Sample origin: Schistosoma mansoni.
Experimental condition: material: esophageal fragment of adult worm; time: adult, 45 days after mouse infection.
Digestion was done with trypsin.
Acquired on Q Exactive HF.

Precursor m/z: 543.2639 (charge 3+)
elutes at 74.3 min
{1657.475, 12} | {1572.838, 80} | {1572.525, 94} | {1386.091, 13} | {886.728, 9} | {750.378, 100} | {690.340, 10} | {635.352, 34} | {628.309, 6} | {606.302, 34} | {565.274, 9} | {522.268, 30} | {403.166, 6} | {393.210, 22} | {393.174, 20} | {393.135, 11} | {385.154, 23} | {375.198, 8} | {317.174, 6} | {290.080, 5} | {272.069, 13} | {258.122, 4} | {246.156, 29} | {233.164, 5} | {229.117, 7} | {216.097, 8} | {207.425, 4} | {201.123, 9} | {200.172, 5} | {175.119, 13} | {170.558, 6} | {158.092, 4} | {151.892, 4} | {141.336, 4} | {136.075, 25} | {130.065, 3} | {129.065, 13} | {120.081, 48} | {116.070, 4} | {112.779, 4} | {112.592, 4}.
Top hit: EC(+57.02)LFQTVDLFEAR
Confidence: 0.99
Modifications: carbamidomethylation on C2
Formula: C72H110N18O23S
Bonds covered: 8 of 12
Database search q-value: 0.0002
Observed mass: 1626.770 Da
Explained peaks: 120.081 (immonium F); 158.092 (y1-NH3); 175.119 (y1); 201.123 (internal TV); 229.117 (internal DL); 246.156 (y2); 272.069 (b2-H2O); 290.080 (b2); 375.198 (y3); 385.154 (b3-H2O); 403.166 (b3); 522.268 (y4); 635.352 (y5); 750.378 (y6)